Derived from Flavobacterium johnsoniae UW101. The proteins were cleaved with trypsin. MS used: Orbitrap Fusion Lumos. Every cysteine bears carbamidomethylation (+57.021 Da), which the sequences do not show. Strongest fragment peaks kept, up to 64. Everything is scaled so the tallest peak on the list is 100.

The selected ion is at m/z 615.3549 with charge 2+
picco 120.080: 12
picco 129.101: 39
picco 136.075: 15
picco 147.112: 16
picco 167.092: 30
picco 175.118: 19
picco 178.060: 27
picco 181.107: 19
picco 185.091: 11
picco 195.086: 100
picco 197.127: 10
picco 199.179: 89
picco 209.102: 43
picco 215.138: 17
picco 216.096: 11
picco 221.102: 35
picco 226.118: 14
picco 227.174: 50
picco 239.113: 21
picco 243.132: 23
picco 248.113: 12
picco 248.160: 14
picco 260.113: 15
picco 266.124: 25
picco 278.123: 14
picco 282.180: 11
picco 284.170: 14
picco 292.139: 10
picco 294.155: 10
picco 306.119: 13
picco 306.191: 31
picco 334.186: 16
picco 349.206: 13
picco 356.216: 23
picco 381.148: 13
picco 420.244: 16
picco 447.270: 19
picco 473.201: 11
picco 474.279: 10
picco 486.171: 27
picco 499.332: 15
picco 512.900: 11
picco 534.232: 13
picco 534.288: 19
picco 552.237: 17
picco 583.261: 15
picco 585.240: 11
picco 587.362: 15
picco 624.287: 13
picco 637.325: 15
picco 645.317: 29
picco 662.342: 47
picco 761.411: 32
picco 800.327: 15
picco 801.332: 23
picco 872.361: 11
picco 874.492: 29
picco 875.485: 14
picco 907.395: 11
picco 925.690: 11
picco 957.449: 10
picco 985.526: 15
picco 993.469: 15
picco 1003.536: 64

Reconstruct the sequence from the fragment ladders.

The neutral mass calculated from the precursor m/z 615.3549 and charge 2+ is 1228.695 Da.

y ladder from the C-terminus, baseline water + proton = 19.018:
y1 147.112: +128.094 = K
y2 248.160: +101.048 = T
y3 349.206: +101.046 = T
y4 420.244: +71.038 = A
y5 534.288: +114.044 = N
y6 662.342: +128.054 = Q
y7 761.411: +99.069 = V
y8 874.492: +113.081 = L/I
y9 1003.536: +129.044 = E
From the end of the y ladder to the whole peptide (MH+): 226.17 = tentatively L/I + L/I

b series, reading in from the N-terminus, initial value a proton (1.007):
b2 227.174: +226.167 = tentatively L/I + L/I
b3 356.216: +129.042 = E

The steps fix [226.167 Da]ELVQNATTK, where a mass stands for residues that they leave open. Leu and Ile weigh the same, so both are written L.

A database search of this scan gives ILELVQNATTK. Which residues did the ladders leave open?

The gap of 226.167 is IL, calculated 226.168.
Peptide mass: 1228.703 Da (calculated).

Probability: 99%
Labelled peaks:
  147.112 y1
  248.160 y2
  349.206 y3
  420.244 y4
  534.288 y5
  662.342 y6
  761.411 y7
  874.492 y8
  1003.536 y9
  227.174 b2
  356.216 b3
  129.101 y1-H2O
  645.317 y6-NH3
  985.526 y9-H2O
  199.179 a2